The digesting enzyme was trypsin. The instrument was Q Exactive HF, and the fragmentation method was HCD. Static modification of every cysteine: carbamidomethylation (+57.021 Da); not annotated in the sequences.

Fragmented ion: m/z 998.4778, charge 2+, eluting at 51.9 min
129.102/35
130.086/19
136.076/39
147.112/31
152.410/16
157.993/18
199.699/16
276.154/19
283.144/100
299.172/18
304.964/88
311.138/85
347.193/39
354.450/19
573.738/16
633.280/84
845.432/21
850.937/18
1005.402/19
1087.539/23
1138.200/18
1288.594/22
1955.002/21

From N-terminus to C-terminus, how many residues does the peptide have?
17 residues long.

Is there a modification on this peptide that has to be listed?
Negative.

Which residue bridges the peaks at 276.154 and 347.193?
Between the peaks lies a gap of 71.039, matching alanine (A), for which the residue mass is 71.037.

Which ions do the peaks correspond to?
mz,ion
147.112,y1 +K
276.154,y2 +E
347.193,y3 +A
633.280,y6 +GND
1288.594,y11
311.138,b2 +YF
845.432,b7
1087.539,b9 +QN
129.102,y1-H2O
130.086,y1-NH3
283.144,a2
299.172,internal LGQ
136.076,Y immonium

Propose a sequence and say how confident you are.
YFLGQVHQNYIGNDAEK 0.99

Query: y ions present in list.
y1, y2, y3, y6 and y11.

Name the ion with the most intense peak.
The signal at m/z 283.144 is annotated a2: the first 2 residues (YF), charge 1+, minus CO.

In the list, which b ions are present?
b2, b7 and b9.